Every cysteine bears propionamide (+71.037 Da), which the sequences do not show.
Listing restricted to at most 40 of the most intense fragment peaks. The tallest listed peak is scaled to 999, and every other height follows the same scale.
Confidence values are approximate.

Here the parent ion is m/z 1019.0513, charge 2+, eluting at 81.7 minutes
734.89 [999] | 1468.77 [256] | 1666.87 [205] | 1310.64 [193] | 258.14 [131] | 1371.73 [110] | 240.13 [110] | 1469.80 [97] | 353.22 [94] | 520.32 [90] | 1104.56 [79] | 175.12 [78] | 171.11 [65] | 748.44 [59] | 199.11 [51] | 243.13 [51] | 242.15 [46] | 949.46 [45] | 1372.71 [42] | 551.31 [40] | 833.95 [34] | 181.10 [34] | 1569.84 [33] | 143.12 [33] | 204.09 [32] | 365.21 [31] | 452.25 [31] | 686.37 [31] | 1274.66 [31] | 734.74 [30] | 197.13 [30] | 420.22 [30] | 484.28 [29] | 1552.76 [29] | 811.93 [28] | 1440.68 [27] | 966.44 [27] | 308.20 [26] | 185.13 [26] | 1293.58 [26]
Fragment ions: 175.12 y(1) +R, 520.32 y(4) +VFV, 748.44 y(6) +LD, 1104.56 y(10), 1274.66 y(12) +GL, 1371.73 y(13) +P, 686.37 y(13)++, 1468.77 y(14) +P, 734.89 y(14)++, 1569.84 y(15) +T, 1666.87 y(16) +P, 833.95 y(16)++, 171.11 b(2) +GI, 258.14 b(3) +S, 240.13 b(3)-H2O, 353.22 b(4)-H2O, 551.31 b(6)-H2O, 143.12 a(2), 181.10 int PT-H2O, 199.11 int PT, 365.21 int PPGL, 452.25 int PPGLS
Best match: GISLPTPPGLSPGDLDVFVR
Confidence in the match: 99%
Elemental formula: C93H149N23O28
Calculated mass: 2036.0942 Da
Share of listed intensity explained: 76%
Observed mass: 2036.088 Da
Residues the ladder does not order: G1-I2, G9-L10, S11-D14, L15-D16, V17-V19

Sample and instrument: This one is from Bos taurus. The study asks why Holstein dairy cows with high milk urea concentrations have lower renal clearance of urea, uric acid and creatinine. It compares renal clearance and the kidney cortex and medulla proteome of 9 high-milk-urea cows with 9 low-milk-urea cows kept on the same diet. Recorded for this sample: strain: German Holstein; material: kidney cortex and medulla; medium: total mixed ration, 15% crude protein. Enzymatic digestion was performed using trypsin. Instrument used: Q Exactive HF.